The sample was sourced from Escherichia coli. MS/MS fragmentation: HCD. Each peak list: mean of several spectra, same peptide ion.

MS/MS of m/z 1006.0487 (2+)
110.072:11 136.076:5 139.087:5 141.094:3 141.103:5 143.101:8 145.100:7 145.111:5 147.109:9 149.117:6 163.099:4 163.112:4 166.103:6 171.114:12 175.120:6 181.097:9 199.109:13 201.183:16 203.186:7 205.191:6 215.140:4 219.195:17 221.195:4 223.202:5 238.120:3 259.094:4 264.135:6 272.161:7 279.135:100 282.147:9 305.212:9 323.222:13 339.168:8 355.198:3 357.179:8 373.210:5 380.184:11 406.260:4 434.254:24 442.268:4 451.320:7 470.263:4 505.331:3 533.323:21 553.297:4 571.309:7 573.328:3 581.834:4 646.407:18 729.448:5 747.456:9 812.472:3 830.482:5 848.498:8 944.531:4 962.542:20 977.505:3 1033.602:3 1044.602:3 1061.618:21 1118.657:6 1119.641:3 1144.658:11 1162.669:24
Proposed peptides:
* [iTRAQ8plex]-EVLTTNVTPTTGLTPY 99%
Modified residues: an iTRAQ 8-plex tag on the N-terminus
Cleavages seen: 10 of 15
Taxon: Escherichia coli
Residues the ladder does not order: P9-L13, P15-Y16
Ion assignments: [(279.135, "y2"), (380.184, "y3"), (434.254, "b1"), (533.323, "b2"), (646.407, "b3"), (747.456, "b4"), (848.498, "b5"), (962.542, "b6"), (1061.618, "b7"), (1162.669, "b8"), (729.448, "b4-18"), (830.482, "b5-18"), (944.531, "b6-18"), (1044.602, "b7-17"), (1144.658, "b8-18"), (406.260, "a1"), (505.331, "a2"), (171.114, "internal GL"), (181.097, "internal TP-18"), (199.109, "internal TP"), (215.140, "internal LT"), (272.161, "internal TGL"), (357.179, "internal PTTG"), (373.210, "internal TTGL"), (470.263, "internal PTTGL"), (571.309, "internal PTTGLT"), (136.076, "imm. Y"), (305.212, "cleaved tag")]